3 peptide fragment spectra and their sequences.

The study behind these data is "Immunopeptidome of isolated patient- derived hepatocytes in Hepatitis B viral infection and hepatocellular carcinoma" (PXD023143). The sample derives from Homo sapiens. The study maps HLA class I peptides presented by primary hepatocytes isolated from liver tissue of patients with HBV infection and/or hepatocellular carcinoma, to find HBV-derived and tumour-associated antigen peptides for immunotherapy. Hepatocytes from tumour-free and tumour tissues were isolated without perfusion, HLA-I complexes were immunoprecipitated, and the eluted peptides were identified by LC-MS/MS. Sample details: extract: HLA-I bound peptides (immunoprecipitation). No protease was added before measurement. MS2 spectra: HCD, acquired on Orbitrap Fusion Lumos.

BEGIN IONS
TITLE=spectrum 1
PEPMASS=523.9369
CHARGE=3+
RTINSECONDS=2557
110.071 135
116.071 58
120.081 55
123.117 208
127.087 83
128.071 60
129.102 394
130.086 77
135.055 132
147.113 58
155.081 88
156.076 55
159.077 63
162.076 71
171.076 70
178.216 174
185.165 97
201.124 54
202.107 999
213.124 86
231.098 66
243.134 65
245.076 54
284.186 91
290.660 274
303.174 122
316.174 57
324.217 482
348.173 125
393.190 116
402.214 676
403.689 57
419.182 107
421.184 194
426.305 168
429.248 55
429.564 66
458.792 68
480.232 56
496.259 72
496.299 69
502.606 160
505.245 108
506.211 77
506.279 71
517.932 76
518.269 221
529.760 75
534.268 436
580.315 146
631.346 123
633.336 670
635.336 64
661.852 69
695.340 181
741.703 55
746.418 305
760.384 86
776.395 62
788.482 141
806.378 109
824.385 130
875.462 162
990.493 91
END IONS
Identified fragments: 147.113 y1 +K, 580.315 y5, 290.660 y5^2, 695.340 y6 +D, 348.173 y6^2, 824.385 y7 +E, 429.564 y11^3, 421.184 b4, 534.268 b5 +I, 633.336 b6 +V, 746.418 b7 +L, 875.462 b8 +E, 990.493 b9 +D, 129.102 y1-H2O, 130.086 y1-NH3, 631.346 y6-CH4SO, 316.174 y6-CH4SO^2, 760.384 y7-CH4SO, 806.378 y7-H2O, 403.689 y7-H2O^2, 635.336 y11-NH3^2, 393.190 a4, 502.606 parent-CH4SO^3, 517.932 parent-H2O^3, 110.071 immonium H
Candidate: (pyro)-QTAHIVLEDGTKM(ox)K (0.99)

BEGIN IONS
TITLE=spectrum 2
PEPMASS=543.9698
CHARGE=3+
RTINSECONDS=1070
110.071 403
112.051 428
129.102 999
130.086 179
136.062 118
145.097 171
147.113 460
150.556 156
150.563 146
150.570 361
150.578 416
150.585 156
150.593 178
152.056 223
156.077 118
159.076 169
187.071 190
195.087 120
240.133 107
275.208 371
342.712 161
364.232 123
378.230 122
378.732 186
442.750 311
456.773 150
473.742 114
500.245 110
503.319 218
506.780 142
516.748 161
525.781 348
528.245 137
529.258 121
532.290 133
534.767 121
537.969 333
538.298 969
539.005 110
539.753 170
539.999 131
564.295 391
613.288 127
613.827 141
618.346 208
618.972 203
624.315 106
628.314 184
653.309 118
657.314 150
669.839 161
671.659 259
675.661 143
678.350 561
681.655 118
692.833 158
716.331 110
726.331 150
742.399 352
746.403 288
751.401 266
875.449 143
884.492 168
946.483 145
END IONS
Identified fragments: 147.113 y1 +K, 275.208 y2 +K, 503.319 y4 +VE, 618.346 y5 +D, 746.403 y6 +Q, 875.449 y7 +E, 946.483 y8 +A, 473.742 y8^2, 751.401 y13^2, 342.712 b6^2, 378.230 b7^2 +A, 884.492 b8 +E, 442.750 b8^2, 506.780 b9^2 +Q, 564.295 b10^2 +D, 613.827 b11^2 +V, 678.350 b12^2 +E, 742.399 b13^2 +K, 129.102 y1-H2O, 130.086 y1-NH3, 669.839 b12-NH3^2, 537.969 parent-H2O^3, 538.298 parent-NH3^3
Candidate: KRAKEAAEQDVEKK (0.99)

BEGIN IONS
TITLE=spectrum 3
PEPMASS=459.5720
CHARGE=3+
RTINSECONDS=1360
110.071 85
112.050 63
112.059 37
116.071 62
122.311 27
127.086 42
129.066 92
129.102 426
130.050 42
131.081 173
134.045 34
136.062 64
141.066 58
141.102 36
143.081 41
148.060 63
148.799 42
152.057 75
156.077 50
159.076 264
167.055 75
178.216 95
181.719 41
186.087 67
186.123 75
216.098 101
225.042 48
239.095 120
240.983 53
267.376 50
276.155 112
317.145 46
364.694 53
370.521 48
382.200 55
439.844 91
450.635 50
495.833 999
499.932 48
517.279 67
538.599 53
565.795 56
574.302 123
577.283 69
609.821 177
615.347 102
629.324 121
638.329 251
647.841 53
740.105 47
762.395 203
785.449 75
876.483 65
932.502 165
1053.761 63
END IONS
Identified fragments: 148.060 y1 +E, 276.155 y2 +K, 577.283 y5 +ETA, 762.395 y7 +GK, 932.502 y9 +GI, 517.279 y10^2 +T, 574.302 y11^2 +N, 609.821 y12^2 +A, 638.329 y13^2 +G, 159.076 b2 +TG, 130.050 y1-H2O, 565.795 y11-NH3^2, 629.324 y13-H2O^2, 141.066 b2-H2O, 131.081 a2
Candidate: TGANTGIGKETAKE (0.99)